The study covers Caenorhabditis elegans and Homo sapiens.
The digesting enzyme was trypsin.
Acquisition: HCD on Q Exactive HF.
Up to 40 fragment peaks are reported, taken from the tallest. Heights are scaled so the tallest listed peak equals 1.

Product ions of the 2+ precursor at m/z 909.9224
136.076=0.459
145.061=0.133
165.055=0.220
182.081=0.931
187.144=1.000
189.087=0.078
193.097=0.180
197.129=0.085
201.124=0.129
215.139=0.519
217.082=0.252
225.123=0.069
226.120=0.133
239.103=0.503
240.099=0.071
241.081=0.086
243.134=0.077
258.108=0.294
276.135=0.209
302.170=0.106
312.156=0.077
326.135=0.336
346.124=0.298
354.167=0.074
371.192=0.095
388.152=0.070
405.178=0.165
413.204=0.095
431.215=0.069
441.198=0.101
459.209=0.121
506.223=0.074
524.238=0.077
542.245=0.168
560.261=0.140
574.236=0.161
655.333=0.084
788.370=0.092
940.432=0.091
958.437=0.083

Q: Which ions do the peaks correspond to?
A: [(182.08, "y1"), (239.10, "y2"), (326.14, "y3"), (215.14, "b2"), (302.17, "b3"), (431.22, "b4"), (560.26, "b5"), (788.37, "b7"), (197.13, "b2-H2O"), (413.20, "b4-H2O"), (542.25, "b5-H2O"), (655.33, "b6-H2O"), (958.44, "b9-H2O"), (187.14, "a2"), (145.06, "int(SG)"), (189.09, "int(ST)"), (201.12, "int(IS)"), (217.08, "int(SE)"), (225.12, "int(EL-H2O)"), (240.10, "int(QE-H2O)"), (243.13, "int(EL)"), (258.11, "int(QE)"), (276.14, "int(FQ)"), (346.12, "int(SEE)"), (371.19, "int(QEL)"), (405.18, "int(FQE)"), (459.21, "int(ISEE)"), (506.22, "int(TFQE)"), (136.08, "Y immonium")]

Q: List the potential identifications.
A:
  TISEELDSTFQELSGY 0.99

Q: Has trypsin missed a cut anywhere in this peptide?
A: None present.

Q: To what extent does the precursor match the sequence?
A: The calculated m/z is 909.9176, so the error is +5.2 ppm.

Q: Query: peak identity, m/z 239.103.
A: m/z 239.103 is assigned as y2, that is, the last 2 residues (GY), charge 1+.

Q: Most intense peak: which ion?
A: You are looking at a2 at m/z 187.144, which corresponds to the first 2 residues (TI), charge 1+, minus CO.